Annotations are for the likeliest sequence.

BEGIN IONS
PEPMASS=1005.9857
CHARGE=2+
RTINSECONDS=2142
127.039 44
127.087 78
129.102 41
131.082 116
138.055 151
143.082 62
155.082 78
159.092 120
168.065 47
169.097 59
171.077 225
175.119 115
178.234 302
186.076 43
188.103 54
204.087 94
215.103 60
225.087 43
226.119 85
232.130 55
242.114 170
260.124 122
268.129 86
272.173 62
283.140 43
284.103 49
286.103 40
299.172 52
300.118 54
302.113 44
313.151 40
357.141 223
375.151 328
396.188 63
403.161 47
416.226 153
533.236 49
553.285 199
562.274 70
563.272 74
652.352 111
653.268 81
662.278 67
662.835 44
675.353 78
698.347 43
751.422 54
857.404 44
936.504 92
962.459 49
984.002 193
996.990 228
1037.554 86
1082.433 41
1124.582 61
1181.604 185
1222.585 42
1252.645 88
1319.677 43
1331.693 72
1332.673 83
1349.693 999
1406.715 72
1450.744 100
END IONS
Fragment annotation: y1 +R = 175.119, y2 +P = 272.173, y4 +GS = 416.226, y5 +H = 553.285, y6 +V = 652.352, y7 +V = 751.422, y9 +GQ = 936.504, y10 +T = 1037.554, y11 +S = 1124.582, y12 +G = 1181.604, y13 +A = 1252.645, y14 +P = 1349.693, y14^2 = 675.353, y15 +T = 1450.744, b2 +(cam)-TT = 260.124, b3 +D = 375.151, b5 +WT = 662.278, y14-18 = 1331.693, y14-17 = 1332.673, b2-18 = 242.114, b3-18 = 357.141, a1 = 131.082, a2 = 232.130, prec-18^2 = 996.990, internal PA = 169.097, internal PAG = 226.119, internal DW = 302.113, internal PAGS = 313.151, internal TDW = 403.161, immonium W = 159.092
Plausible peptides:
1. (cam)-TTDWTPAGSTGQVVHGSPR	70%
Precursor neutral mass: 2009.957 Da

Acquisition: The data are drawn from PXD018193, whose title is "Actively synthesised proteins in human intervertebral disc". Sample origin: Homo sapiens. Conditions of this sample: material: nucleus pulposus; treatment: ex vivo explant culture with heavy arginine and lysine in hypoxia (1% oxygen); time: 7 days; medium: arginine- and lysine-free alpha-MEM with 10% dialysed FBS, Arg6 and Lys4. Digestion: trypsin. Instrument: Orbitrap Fusion Lumos (fragmentation by HCD).